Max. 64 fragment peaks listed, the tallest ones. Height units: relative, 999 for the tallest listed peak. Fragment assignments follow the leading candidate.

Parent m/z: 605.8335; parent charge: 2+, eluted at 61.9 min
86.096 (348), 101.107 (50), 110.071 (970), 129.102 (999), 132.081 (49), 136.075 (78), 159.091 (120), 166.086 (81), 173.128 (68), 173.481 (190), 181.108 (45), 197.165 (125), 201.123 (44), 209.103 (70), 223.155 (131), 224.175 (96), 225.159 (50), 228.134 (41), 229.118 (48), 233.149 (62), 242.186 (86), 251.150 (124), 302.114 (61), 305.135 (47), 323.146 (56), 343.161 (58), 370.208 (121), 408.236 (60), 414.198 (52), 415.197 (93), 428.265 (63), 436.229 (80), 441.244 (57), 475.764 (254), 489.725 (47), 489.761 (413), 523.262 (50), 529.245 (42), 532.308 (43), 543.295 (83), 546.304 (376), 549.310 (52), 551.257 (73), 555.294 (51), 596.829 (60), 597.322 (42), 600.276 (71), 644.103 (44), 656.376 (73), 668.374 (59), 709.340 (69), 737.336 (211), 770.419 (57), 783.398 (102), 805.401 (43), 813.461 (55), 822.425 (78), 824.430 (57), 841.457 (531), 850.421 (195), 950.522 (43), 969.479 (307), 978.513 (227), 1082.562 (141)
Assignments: 86.096 L/I immonium, 101.107 a1+, 110.071 H immonium, 159.091 W immonium, 181.108 internal-AH-CO, 201.123 internal-DI-CO, 209.103 internal-AH, 223.155 internal-HI-CO, 224.175 b2-H2O+, 225.159 b2-NH3+, 228.134 internal-IN, 229.118 internal-DI, 233.149 y2+, 242.186 b2+, 251.150 internal-HI, 302.114 internal-WD, 323.146 internal-NAH, 343.161 internal-DIN, 370.208 y3+, 414.198 internal-DINA, 415.197 internal-LWD, 428.265 b3+, 436.229 internal-INAH, 441.244 y4+, 489.761 b8++, 543.295 b4+, 546.304 b9++, 555.294 y5+, 596.829 precursor-H2O++, 597.322 precursor-NH3++, 656.376 b5+, 668.374 y6+, 770.419 b6+, 783.398 y7+, 813.461 a7+, 824.430 b7-NH3+, 841.457 b7+, 950.522 a8+, 969.479 y8+, 978.513 b8+, 1082.562 y9+
Assignment: KLWDINAHIT (0.99)
Mods: none
Theoretical neutral mass: 1209.6506 Da
Mass error: +1.5 ppm
Share of listed intensity explained: 65%
Bonds covered: 9 of 9
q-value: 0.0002
Protein match: Polycomb group RING finger protein 3 (PCGF3, Q3KNV8)
Position in protein: 7-16
Taxon: Homo sapiens
Precursor neutral mass: 1209.652 Da
Order not fixed by the main ion series: none

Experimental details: The sample derives from Homo sapiens. Recorded for this sample: run type: fraction series; strain: SK-N-MC expressing HLA-A*02:01; material: cells; health: Ewing sarcoma; treatment: interferon gamma; dose: 100 IU/mL; time: 24 h; extract: HLA class I peptides (bb7.2 immunoprecipitation); fraction: 2. The peptides under study were measured in the absence of a protease digestion step. Instrument used: Orbitrap Fusion. Fragmentation used: HCD.